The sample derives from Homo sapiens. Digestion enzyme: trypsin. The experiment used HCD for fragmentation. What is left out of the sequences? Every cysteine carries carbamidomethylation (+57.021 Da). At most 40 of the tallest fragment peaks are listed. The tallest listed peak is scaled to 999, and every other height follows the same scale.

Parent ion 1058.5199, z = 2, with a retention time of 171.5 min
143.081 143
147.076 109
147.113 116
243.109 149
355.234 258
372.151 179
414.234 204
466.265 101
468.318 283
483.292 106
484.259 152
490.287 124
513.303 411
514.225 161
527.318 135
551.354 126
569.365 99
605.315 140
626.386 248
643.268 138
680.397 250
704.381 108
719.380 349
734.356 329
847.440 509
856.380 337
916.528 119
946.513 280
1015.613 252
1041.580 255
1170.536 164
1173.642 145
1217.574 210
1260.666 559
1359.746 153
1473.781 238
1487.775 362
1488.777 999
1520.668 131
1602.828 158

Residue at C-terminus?
K (lysine).

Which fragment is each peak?
* 143.081 = b1
* 147.113 = y1
* 243.109 = internal NQ
* 372.151 = internal ENQ
* 414.234 = internal VSNL
* 490.287 = y4
* 514.225 = b4
* 605.315 = y5
* 643.268 = b5
* 734.356 = y6
* 847.440 = y7
* 856.380 = b7
* 946.513 = y8
* 1041.580 = y9-18
* 1170.536 = b10
* 1173.642 = y10
* 1260.666 = y11
* 1359.746 = y12
* 1473.781 = y13
* 1602.828 = y14

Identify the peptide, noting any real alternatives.
- (+43.01)-VENQENVSNLVIEDTELK (prob. 0.99)

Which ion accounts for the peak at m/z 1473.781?
m/z 1473.781 is due to y13, that is, the last 13 residues (NVSNLVIEDTELK), charge 1+.